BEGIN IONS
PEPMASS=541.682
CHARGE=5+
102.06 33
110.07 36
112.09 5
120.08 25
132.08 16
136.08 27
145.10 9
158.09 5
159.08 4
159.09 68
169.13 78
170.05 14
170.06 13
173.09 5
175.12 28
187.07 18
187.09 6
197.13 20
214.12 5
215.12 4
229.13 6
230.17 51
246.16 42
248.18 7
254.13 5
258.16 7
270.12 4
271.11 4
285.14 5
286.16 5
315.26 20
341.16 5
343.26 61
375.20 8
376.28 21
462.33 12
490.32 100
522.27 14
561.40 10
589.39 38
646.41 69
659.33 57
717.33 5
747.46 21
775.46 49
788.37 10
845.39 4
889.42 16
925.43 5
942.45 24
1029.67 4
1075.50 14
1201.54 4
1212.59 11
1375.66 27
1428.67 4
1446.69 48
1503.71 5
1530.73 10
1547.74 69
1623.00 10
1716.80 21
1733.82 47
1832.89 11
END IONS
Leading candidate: (tmt)-LFVGEPVWTAYNRPADHFEAR
Estimated confidence: confident, 99%
PTMs: a TMT 6/10/11-plex tag on the N-terminus
Formula: C123[13C]4H183N32[15N]O33
Monoisotopic mass: 2703.3761 Da
Bonds covered: 18 of 20
Taxon: Homo sapiens
Peak assignments: 102.06 immonium E; 110.07 immonium H; 112.09 immonium R-NH3; 120.08 immonium F; 136.08 immonium Y; 145.10 internal TA-CO; 158.09 y_1-NH3; 159.08 internal GE-CO; 159.09 immonium W; 169.13 internal PV-CO; 173.09 internal TA; 175.12 y_1; 187.07 internal GE; 197.13 internal PV; 229.13 y_2-NH3; 230.17 whole tag; 246.16 y_2; 258.16 internal VW-CO; 285.14 internal HF; 286.16 internal VW; 315.26 a_1; 343.26 b_1; 375.20 y_3; 462.33 a_2; 490.32 b_2; 522.27 y_4; 561.40 a_3; 589.39 b_3; 646.41 b_4; 659.33 y_5; 747.46 a_5; 775.46 b_5; 845.39 y_7; 942.45 y_8; 1212.59 y_10; 1375.66 y_11; 1428.67 y_12-H2O; 1446.69 y_12; 1530.73 y_13-NH3; 1547.74 y_13; 1716.80 y_14-NH3; 1733.82 y_14; 1832.89 y_15

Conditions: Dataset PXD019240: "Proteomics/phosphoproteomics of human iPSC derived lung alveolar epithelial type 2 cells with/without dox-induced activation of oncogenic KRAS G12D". The sample under study is from Homo sapiens. The sample: strain: iPSC line with NKX2-1 GFP and SFTPC tdTomato reporters; material: iPSC-derived alveolar epithelial type 2 cells; genotype: doxycycline-inducible KRAS G12D in AAVS1; extract: whole proteome; tmt mix: doxycycline vs vehicle. The proteins underwent trypsin digestion. Recorded on Q Exactive HF-X. The peak lists were processed by MaxQuant, which moves fragments of known charge to their 1+ m/z.